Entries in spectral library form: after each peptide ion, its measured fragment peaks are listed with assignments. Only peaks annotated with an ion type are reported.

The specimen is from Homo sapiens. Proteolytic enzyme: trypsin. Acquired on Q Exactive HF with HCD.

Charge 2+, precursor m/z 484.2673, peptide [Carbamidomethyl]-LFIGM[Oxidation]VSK
120.08 / 16.2 [immonium F], 129.10 / 6.3 [y1-H2O], 130.09 / 2.6 [y1-NH3], 143.12 / 100.0 [a1], 147.11 / 4.2 [y1], 205.06 / 2.3 [int(GM[Oxidation])], 216.14 / 1.6 [y2-H2O], 233.16 / 7.3 [int(FI-CO)], 234.15 / 7.2 [y2], 261.16 / 2.3 [int(FI)],
290.19 / 39.5 [a2], 304.13 / 1.8 [int(GM[Oxidation]V)], 318.15 / 4.2 [int(IGM[Oxidation])], 318.18 / 8.7 [b2], 333.22 / 4.1 [y3], 416.25 / 1.4 [y4-CH4SO], 417.22 / 1.5 [int(IGM[Oxidation]V)], 473.27 / 8.8 [y5-CH4SO], 480.25 / 1.0 [y4], 488.29 / 1.0 [b4],
537.27 / 16.9 [y5], 586.36 / 19.4 [y6-CH4SO], 650.35 / 24.9 [y6], 733.42 / 11.9 [y7-CH4SO], 797.42 / 9.7 [y7]
Probability: 0.90

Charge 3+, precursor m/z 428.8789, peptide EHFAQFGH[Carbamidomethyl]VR
101.07 / 24.0 [immonium Q], 102.06 / 6.4 [a1], 110.07 / 33.1 [immonium H], 120.08 / 100.0 [immonium F], 175.12 / 33.0 [y1], 191.12 / 26.7 [int(FA-CO)], 200.10 / 11.1 [int(AQ)], 219.11 / 16.0 [int(FA)], 234.64 / 12.2 [y3^2], 249.10 / 67.9 [b2-H2O],
263.15 / 9.6 [y4^2], 267.11 / 20.0 [b2], 274.19 / 19.6 [y2], 336.68 / 10.9 [y5^2], 347.17 / 6.0 [int(FAQ)], 385.87 / 17.0 [y9^3], 392.20 / 30.3 [y6-NH3^2], 396.17 / 12.9 [b3-H2O], 414.18 / 6.5 [b3], 422.88 / 9.9 [parent-H2O^3],
436.23 / 15.0 [y7^2], 467.20 / 7.2 [b4-H2O], 468.27 / 12.3 [y3], 509.76 / 13.0 [y8^2], 525.29 / 36.9 [y4], 672.36 / 44.4 [y5], 783.39 / 7.7 [y6-NH3], 800.41 / 7.8 [y6]
Probability: 0.90

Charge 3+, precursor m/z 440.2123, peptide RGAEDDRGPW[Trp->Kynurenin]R
102.06 / 10.2 [immonium E], 112.09 / 8.5 [immonium R-NH3], 158.09 / 12.8 [y1-NH3], 175.12 / 58.8 [y1], 338.19 / 40.5 [y5^2], 365.20 / 9.9 [y2], 387.19 / 9.1 [y6-NH3^2], 395.70 / 100.0 [y6^2], 434.54 / 9.2 [parent-NH3^3], 453.22 / 8.1 [y7^2],
477.73 / 7.5 [b9^2], 519.27 / 10.9 [y4], 529.23 / 49.8 [b5], 581.77 / 9.8 [y10^2]
Probability: 0.90

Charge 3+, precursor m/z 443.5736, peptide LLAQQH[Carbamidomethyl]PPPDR
101.07 / 11.6 [immonium Q], 110.07 / 11.3 [immonium H], 112.09 / 5.2 [immonium R-NH3], 158.09 / 7.8 [y1-NH3], 175.12 / 58.1 [y1], 199.18 / 78.4 [a2], 227.18 / 17.6 [b2], 387.20 / 6.0 [y3], 388.19 / 12.3 [y6^2], 452.22 / 5.2 [y7^2],
467.23 / 6.0 [y4-NH3], 484.25 / 9.9 [y4], 507.25 / 6.1 [y8-H2O^2], 507.74 / 12.8 [y8-NH3^2], 522.24 / 29.5 [int(AQQH[Carbamidomethyl])], 543.26 / 6.8 [y9-NH3^2], 551.77 / 69.9 [y9^2], 563.29 / 8.1 [y5-H2O], 581.30 / 100.0 [y5], 608.32 / 16.0 [y10^2],
775.38 / 10.2 [y6]
Probability: 0.90

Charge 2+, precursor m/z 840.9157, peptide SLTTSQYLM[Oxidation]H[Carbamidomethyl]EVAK
101.07 / 5.9 [immonium Q], 129.10 / 26.5 [y1-H2O], 130.09 / 19.3 [y1-NH3], 147.11 / 32.9 [y1], 173.13 / 100.0 [a2], 175.11 / 8.0 [int(TT-CO)], 185.09 / 20.8 [int(TT-H2O)], 200.14 / 7.4 [y2-H2O], 201.12 / 82.1 [b2], 203.10 / 9.8 [int(TT)],
216.10 / 7.8 [int(SQ)], 218.15 / 53.6 [y2], 284.16 / 20.4 [b3-H2O], 302.17 / 34.7 [b3], 317.22 / 19.5 [y3], 385.21 / 28.2 [b4-H2O], 446.26 / 17.1 [y4], 471.17 / 6.4 [int(M[Oxidation]H[Carbamidomethyl]E)], 472.24 / 11.0 [b5-H2O], 490.25 / 6.6 [b5],
600.30 / 6.6 [b6-H2O], 639.81 / 14.7 [y10^2], 640.34 / 31.9 [y5], 658.34 / 14.5 [y11-CH4SO^2], 690.34 / 18.5 [y11^2], 708.86 / 20.7 [y12-CH4SO^2], 740.86 / 23.8 [y12^2], 769.37 / 5.8 [y6-H2O], 781.38 / 5.6 [b7], 787.38 / 19.1 [y6],
808.92 / 40.1 [parent-CH4SO^2], 831.91 / 8.5 [parent-H2O^2], 832.42 / 10.9 [parent-NH3^2], 836.46 / 16.1 [y7-CH4SO], 900.46 / 19.1 [y7], 999.53 / 20.8 [y8-CH4SO], 1063.53 / 23.0 [y8], 1127.59 / 6.1 [y9-CH4SO], 1191.59 / 14.3 [y9], 1214.62 / 11.6 [y10-CH4SO],
1278.61 / 16.1 [y10], 1379.65 / 6.4 [y11], 1380.66 / 8.8 [y11 M+1], 1463.70 / 9.6 [b12], 1480.71 / 6.1 [y12]
Probability: 0.90